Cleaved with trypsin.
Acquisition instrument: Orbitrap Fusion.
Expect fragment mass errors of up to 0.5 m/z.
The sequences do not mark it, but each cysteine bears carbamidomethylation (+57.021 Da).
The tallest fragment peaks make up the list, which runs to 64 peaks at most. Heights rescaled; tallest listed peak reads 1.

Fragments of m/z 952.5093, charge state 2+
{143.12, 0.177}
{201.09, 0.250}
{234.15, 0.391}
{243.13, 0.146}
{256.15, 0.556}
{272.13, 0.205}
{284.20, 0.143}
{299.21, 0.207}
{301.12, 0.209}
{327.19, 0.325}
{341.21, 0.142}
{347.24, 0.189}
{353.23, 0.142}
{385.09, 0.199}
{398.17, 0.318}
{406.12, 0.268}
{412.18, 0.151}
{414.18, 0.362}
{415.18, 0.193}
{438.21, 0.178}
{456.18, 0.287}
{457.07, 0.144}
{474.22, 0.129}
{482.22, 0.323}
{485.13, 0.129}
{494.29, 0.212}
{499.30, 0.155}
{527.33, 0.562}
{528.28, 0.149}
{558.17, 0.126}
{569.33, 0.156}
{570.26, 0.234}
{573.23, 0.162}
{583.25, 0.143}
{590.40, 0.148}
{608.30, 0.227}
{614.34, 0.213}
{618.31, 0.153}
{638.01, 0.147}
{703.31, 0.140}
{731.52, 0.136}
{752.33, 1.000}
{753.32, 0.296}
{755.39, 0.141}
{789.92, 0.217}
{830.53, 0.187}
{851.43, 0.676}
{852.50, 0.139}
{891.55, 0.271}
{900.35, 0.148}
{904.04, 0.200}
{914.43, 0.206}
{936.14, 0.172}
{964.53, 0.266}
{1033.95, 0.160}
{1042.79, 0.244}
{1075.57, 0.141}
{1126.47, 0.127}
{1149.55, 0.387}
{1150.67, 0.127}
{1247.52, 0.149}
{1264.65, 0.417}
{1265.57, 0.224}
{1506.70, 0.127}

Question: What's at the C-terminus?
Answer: Lysine [K].

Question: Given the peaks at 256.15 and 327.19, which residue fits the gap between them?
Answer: Delta = 71.04; match: alanine (A) (residue mass 71.04).

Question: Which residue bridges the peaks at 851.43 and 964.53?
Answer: Peak-to-peak difference 113.10; matches leucine or isoleucine (L/I), residue mass 113.08.

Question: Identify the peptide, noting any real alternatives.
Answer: AALAAEIDGQLVGSNFISK
Probability correct: 99%

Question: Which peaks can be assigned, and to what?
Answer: 234.15 y(2) +SK | 347.24 y(3) +I | 494.29 y(4) +F | 608.30 y(5) +N | 752.33 y(7) +GS | 851.43 y(8) +V | 964.53 y(9) +L | 1149.55 y(11) +GQ | 1264.65 y(12) +D | 1506.70 y(14) +EI | 143.12 b(2) +AA | 256.15 b(3) +L | 327.19 b(4) +A | 398.17 b(5) +A | 527.33 b(6) +E | 755.39 b(8) +ID | 590.40 y(5)-H2O | 1075.57 y(10)-NH3 | 299.21 a(4) | 499.30 a(6) | 528.28 b(6) M+1 | 753.32 y(7) M+1 | 852.50 y(8) M+1 | 1150.67 y(11) M+1 | 1265.57 y(12) M+1

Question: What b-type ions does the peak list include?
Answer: b2, b3, b4, b5, b6 and b8.

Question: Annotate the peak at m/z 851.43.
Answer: The m/z 851.43 peak is y(8), meaning the last 8 residues (VGSNFISK), charge 1+.

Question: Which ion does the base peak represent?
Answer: The ion y(7) accounts for m/z 752.33: the last 7 residues (GSNFISK), charge 1+.

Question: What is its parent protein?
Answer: GCN5-related N-acetyltransferase (Tery_3397, Q10Z26), residues 53 to 71.